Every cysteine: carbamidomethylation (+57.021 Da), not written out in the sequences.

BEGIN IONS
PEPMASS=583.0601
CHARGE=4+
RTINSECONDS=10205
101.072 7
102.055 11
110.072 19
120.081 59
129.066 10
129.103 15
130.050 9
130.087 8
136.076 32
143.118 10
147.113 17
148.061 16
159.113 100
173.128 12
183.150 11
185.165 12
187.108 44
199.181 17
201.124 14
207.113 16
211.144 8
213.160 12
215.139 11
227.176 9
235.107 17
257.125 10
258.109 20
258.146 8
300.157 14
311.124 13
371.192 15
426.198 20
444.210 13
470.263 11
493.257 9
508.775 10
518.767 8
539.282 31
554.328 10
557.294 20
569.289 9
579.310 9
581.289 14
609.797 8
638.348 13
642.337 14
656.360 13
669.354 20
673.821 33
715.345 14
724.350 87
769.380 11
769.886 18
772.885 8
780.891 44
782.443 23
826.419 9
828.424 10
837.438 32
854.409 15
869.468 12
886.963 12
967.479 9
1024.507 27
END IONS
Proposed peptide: SVAGEIVLITGAGHGIGRQTTYE (confident, 99%)
Modifications: none
Calculated mass: 2328.2074 Da
Share of listed intensity explained: 68%
Bonds covered: 15 of 22
Source protein: 17-beta-hydroxysteroid dehydrogenase 13 (HSD17B13, Q7Z5P4)
Taxon: Homo sapiens
Neutral mass: 2328.211 Da
Assigned peaks:
101.072,immonium Q
102.055,immonium E
110.072,immonium H
129.066,AG internal
130.050,y1-H2O
136.076,immonium Y
148.061,y1
159.113,a2
185.165,IV-CO internal
187.108,b2
199.181,LI-CO internal
213.160,IV internal
215.139,IT internal
227.176,LI internal
258.109,AGE internal
258.146,b3
300.157,GEI internal
311.124,y2
371.192,AGEI internal
426.198,b5-H2O
444.210,b5
539.282,b6-H2O
557.294,b6
581.289,y10++
609.797,y11++
638.348,b7-H2O
656.360,b7
673.821,y13++
715.345,y14-H2O++
724.350,y14++
780.891,y15++
828.424,y16-H2O++
837.438,y16++
854.409,y7
886.963,y17++
967.479,y8
1024.507,y9

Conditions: This one is from Homo sapiens. Experimental condition: method: Q Exactive, LC-MS/MS. Fragmentation: HCD.